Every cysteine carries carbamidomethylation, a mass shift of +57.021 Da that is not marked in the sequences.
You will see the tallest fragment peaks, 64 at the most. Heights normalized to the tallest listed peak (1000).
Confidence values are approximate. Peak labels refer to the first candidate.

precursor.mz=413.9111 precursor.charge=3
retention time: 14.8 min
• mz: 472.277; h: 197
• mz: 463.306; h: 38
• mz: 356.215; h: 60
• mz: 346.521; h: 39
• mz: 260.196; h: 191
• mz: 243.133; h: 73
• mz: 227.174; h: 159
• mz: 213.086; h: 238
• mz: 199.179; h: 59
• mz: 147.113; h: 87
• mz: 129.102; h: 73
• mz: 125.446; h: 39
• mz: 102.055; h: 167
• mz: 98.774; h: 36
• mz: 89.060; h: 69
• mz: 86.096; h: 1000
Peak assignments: y1 at 147.11, y2 at 260.20, y4 at 472.28, b2 at 227.17, b3 at 356.22, y1-H2O at 129.10, a2 at 199.18, int(PD) at 213.09, int(LE) at 243.13, immonium L/I at 86.10, immonium E at 102.06
Top hit: ILEIEGLPDIK, 0.99
Precursor mass error: -0.6 ppm | Organism: Helicobacter pylori | Observed mass: 1238.711 Da | Order taken from the database: I4-L7, P8-D9

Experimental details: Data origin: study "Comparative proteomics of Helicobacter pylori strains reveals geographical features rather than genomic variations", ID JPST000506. Experimental condition: organism: Helicobacter pylori. The proteins were cleaved with trypsin.